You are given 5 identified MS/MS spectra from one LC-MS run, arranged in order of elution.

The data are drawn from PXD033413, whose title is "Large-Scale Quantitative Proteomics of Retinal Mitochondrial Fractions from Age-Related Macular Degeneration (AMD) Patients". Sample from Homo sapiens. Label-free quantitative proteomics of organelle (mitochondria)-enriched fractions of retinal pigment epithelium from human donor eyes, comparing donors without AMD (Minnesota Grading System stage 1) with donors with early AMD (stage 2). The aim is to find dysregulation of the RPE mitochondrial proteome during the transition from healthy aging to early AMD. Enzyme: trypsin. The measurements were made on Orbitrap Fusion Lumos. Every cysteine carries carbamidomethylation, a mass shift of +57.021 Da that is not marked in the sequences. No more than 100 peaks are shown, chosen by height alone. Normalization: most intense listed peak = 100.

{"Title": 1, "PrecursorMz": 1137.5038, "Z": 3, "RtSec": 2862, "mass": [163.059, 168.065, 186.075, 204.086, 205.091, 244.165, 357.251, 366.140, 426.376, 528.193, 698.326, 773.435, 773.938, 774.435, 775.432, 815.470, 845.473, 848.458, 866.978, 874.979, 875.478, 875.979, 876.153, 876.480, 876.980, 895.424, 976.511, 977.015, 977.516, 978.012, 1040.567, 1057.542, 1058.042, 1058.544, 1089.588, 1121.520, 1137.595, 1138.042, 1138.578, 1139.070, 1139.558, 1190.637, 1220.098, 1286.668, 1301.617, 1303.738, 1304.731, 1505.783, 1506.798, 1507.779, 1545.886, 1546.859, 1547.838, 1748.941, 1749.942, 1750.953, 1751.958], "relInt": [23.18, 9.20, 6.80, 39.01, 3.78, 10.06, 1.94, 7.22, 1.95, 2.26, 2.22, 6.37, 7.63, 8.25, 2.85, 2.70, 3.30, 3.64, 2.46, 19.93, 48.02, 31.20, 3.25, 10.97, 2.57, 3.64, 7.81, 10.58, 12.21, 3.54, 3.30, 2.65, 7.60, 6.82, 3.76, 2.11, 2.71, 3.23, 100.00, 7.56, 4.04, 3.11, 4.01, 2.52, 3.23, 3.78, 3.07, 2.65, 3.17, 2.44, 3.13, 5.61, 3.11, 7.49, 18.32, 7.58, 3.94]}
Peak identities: 244.17 [y2], 357.25 [y3], 774.44 [y7], 845.47 [y8], 976.51 [y9], 1089.59 [y10], 1190.64 [y11], 1303.74 [y12], 168.07 [HexNAc-2H2O], 186.08 [HexNAc-H2O], 204.09 [HexNAc], 366.14 [HexHexNAc], 528.19 [Hex2HexNAc], 773.44 [Y0 2+], 874.98 [Y1 2+], 1057.54 [Y3 2+], 1545.89 [Y0], 1748.94 [Y1], 205.09 [HexNAc M+1], 773.94 [Y0 2+ M+1], 775.43 [y7 M+1], 1304.73 [y12 M+1]
Putative peptide: KN[+1864.6342]LTLMATTSQLPK
Probability correct: 0.90
Other possibilities: n/a
Modified residues: an N-glycan of composition HexNAc2Hex9 on N2
Chemical formula: C137H236N20O76S
Calculated mass: 3409.4938 Da
Matched intensity: 31%
Cleavages seen: 8 of 13
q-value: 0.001
Order not fixed by the main ion series: K1-N2, T8-Q11, P13-K14

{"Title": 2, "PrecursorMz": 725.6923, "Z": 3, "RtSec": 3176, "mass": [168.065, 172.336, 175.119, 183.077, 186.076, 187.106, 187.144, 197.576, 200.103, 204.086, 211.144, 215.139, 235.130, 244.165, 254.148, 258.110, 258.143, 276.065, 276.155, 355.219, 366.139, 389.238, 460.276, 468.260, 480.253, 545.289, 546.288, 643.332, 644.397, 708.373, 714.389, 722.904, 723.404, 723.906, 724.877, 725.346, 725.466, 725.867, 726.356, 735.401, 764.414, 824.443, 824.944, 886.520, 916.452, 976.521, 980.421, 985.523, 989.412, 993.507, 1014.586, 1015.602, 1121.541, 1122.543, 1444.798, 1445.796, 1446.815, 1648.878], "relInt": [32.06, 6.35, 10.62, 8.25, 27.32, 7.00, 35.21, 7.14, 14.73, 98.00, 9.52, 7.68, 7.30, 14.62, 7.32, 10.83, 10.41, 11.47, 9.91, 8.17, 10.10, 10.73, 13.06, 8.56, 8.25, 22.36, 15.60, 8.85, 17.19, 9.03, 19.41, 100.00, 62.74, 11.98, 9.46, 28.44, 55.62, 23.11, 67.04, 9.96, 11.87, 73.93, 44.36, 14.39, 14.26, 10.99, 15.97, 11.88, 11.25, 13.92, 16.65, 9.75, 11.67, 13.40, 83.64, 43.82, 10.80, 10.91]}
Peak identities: 276.16 [y2], 389.24 [y3], 460.28 [y4], 644.40 [y6], 886.52 [y8], 1014.59 [y9], 985.52 [b9], 258.14 [y2-H2O], 168.07 [HexNAc-2H2O], 186.08 [HexNAc-H2O], 204.09 [HexNAc], 366.14 [HexHexNAc], 722.90 [Y0 2+], 824.44 [Y1 2+], 1444.80 [Y0], 258.11 [int. QE], 723.40 [Y0 2+ M+1], 723.91 [Y0 2+ M+2], 824.94 [Y1 2+ M+1], 1445.80 [Y0 M+1]
Putative peptide: N[+730.2644]STKQEILAALEK
Probability correct: 0.90
Other possibilities: n/a
Modified residues: an N-glycan of composition HexNAc2Hex2 on N1
Chemical formula: C90H155N19O42
Calculated mass: 2174.0577 Da
Matched intensity: 55%
Cleavages seen: 6 of 12
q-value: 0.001
Order not fixed by the main ion series: N1-K4, E6-I7, L8-A9, E12-K13

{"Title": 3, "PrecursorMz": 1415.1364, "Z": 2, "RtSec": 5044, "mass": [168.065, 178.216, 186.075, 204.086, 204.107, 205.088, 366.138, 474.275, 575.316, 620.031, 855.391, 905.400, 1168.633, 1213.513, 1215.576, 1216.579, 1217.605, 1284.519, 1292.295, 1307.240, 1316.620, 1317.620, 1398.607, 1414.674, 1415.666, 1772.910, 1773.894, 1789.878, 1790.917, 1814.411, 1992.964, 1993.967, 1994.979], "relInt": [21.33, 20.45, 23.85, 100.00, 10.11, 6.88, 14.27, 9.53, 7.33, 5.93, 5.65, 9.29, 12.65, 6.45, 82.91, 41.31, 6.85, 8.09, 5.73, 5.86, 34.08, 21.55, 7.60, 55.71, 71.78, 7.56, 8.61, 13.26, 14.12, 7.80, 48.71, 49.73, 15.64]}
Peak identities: 905.40 [y7], 1215.58 [y10], 1316.62 [y11], 474.28 [b4], 575.32 [b5], 168.07 [HexNAc-2H2O], 186.08 [HexNAc-H2O], 204.09 [HexNAc], 366.14 [HexHexNAc], 1789.88 [Y0], 1992.96 [Y1], 205.09 [HexNAc M+1], 1216.58 [y10 M+1], 1317.62 [y11 M+1], 1993.97 [Y1 M+1], 1994.98 [Y1 M+2]
Putative peptide: FLNVTPNVEVNVECR, glycosylated (about 1038 Da of glycan, composition uncertain), taking the precursor as the M+1 isotope peak
Probability correct: 0.90
Other possibilities: n/a

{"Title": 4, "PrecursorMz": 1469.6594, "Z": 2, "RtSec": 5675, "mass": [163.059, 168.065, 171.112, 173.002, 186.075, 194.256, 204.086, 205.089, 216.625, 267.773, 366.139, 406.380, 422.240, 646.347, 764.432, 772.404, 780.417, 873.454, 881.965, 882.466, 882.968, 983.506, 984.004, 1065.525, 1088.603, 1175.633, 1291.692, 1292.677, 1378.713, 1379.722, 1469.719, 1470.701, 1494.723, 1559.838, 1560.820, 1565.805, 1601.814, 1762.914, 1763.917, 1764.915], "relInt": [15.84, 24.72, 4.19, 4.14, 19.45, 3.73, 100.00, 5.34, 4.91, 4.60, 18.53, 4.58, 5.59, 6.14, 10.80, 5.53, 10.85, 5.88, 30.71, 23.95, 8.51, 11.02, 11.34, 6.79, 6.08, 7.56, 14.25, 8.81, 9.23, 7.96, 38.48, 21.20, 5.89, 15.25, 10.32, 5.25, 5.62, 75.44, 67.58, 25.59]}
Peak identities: 422.24 [y3], 764.43 [y6], 1088.60 [y9], 1175.63 [y10], 646.35 [y5-NH3], 171.11 [a2], 168.07 [HexNAc-2H2O], 186.08 [HexNAc-H2O], 204.09 [HexNAc], 366.14 [HexHexNAc], 780.42 [Y0 2+], 881.97 [Y1 2+], 983.51 [Y2 2+], 1559.84 [Y0], 1762.91 [Y1], 205.09 [HexNAc M+1], 882.47 [Y1 2+ M+1], 882.97 [Y1 2+ M+2], 984.00 [Y2 2+ M+1], 1763.92 [Y1 M+1], 1764.92 [Y1 M+2]
Putative peptide: TPSVSPN[+1378.4757]ITQLFQK
Probability correct: 0.90
Other possibilities: n/a
Modified residues: an N-glycan of composition HexNAc2Hex6 on N7
Chemical formula: C122H200N20O62
Calculated mass: 2937.3112 Da
Matched intensity: 73%
Cleavages seen: 4 of 13
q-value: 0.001
Order not fixed by the main ion series: T1-V4, P6-I8, T9-L11, F12-K14

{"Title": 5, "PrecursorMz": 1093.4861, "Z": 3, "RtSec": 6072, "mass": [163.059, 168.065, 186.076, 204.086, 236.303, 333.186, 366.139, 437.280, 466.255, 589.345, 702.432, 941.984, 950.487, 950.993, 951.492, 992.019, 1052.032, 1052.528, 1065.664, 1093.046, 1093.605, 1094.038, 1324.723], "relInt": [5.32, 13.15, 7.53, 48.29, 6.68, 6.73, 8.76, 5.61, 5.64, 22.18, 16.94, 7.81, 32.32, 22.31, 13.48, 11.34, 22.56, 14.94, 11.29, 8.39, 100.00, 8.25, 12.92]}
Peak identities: 589.35 [y5], 702.43 [y6], 1065.66 [y9], 1324.72 [y12], 168.07 [HexNAc-2H2O], 186.08 [HexNAc-H2O], 204.09 [HexNAc], 366.14 [HexHexNAc], 950.49 [Y0 2+], 1052.03 [Y1 2+], 950.99 [Y0 2+ M+1], 951.49 [Y0 2+ M+2], 1052.53 [Y1 2+ M+1]
Putative peptide: N[+1378.4757]CTSISGDLHILPVAFR
Probability correct: 0.90
Other possibilities: n/a
Modified residues: an N-glycan of composition HexNAc2Hex6 on N1
Chemical formula: C135H220N26O65S
Calculated mass: 3277.4430 Da
Matched intensity: 60%
Cleavages seen: 4 of 16
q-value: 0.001
Order not fixed by the main ion series: N1-I5, S6-D8, L9-I11, P13-R17